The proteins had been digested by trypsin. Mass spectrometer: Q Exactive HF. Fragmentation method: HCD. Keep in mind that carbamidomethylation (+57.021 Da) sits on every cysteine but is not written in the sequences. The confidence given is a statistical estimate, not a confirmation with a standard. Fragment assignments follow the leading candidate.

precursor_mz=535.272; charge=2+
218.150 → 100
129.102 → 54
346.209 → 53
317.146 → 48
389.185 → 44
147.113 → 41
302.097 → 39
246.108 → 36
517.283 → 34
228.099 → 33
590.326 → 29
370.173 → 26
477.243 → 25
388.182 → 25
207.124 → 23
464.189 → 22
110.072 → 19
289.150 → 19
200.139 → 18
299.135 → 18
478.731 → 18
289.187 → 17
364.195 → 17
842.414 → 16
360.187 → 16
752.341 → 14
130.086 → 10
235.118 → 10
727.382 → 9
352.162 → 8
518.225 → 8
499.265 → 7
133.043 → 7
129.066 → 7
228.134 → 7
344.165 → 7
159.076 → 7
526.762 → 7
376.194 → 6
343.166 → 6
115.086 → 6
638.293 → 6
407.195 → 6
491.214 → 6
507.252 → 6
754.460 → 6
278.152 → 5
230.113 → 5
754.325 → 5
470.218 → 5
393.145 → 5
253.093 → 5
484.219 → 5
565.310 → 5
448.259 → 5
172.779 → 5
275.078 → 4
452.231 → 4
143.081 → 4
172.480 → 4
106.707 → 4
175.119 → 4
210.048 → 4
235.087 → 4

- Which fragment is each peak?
  175.12 (y1 +R); 477.24 (y4 +STN); 590.33 (y5 +L); 727.38 (y6 +H); 364.20 (y6^2); 842.41 (y7 +D); 478.73 (y8^2 +N); 228.13 (b2 +IN); 343.17 (b3 +D); 470.22 (y8-NH3^2); 200.14 (a2); 526.76 (p-NH3^2); 110.07 (immonium H)

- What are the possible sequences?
  INDHLSTNR (prob. 0.99)

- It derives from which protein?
  Mechanosensitive ion channel protein MscS (BSQ49_08340, A0A3S6QVF7, Liquorilactobacillus hordei), residues 77 to 85.

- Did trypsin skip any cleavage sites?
  There are none.